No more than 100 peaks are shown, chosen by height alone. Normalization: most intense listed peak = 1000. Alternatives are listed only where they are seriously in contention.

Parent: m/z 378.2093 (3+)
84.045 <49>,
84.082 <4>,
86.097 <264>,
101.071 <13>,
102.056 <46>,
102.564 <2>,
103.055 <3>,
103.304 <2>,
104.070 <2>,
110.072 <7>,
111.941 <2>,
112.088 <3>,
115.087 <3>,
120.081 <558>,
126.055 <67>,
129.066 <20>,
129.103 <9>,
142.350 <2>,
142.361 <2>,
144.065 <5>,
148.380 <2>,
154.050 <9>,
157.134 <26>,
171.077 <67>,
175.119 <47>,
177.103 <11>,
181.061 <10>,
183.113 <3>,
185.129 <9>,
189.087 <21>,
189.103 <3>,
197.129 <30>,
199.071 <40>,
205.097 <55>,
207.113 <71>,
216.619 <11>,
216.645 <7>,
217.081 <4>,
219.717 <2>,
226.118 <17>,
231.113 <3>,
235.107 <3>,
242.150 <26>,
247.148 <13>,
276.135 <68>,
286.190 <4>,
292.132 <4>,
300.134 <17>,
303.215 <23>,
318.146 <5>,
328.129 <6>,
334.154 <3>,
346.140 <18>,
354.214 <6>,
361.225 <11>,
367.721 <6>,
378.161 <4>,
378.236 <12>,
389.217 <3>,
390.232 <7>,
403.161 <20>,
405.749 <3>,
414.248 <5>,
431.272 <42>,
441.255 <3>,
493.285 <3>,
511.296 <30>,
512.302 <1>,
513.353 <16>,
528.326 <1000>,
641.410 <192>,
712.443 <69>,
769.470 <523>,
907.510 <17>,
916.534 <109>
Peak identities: immonium E-H2O at 84.045, immonium K-NH3 at 84.082, immonium L/I at 86.097, immonium Q at 101.071, a1 at 102.056, immonium R-NH3 at 112.088, immonium F at 120.081, int. GA at 129.066, int. AL-CO at 157.134, y1 at 175.119, int. FG-CO at 177.103, int. AL at 185.129, a2 at 189.087, b2-H2O at 199.071, int. FG at 205.097, int. SF-CO at 207.113, b2 at 217.081, int. PQ at 226.118, int. SF at 235.107, int. GAL at 242.150, int. FGA at 276.135, y2-NH3 at 286.190, int. SFG at 292.132, y2 at 303.215, b3-H2O at 346.140, int. PQK at 354.214, int. FGAL at 389.217, b4-H2O at 403.161, y3-NH3 at 414.248, y3 at 431.272, y9-H2O++ at 493.285, y4-NH3 at 511.296, y4-NH3 isotope at 512.302, y4 at 528.326, y5 at 641.410, y6 at 712.443, y7 at 769.470, y8 at 916.534
Best candidate: ESFGALPQKR (confidence 0.99)
Modifications: none; Calculated monoisotopic mass: 1131.6037 Da; Bonds covered: 8 of 9; Protein match: Formin-1 (FMN1, Q68DA7); Neutral mass: 1131.606 Da

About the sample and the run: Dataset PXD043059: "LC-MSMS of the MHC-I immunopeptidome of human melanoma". The sample analysed here came from Homo sapiens. Experimental condition: extract: MHC class I immunoprecipitated peptides. The analysis was done without digesting the sample with a protease. MS used: orbitrap.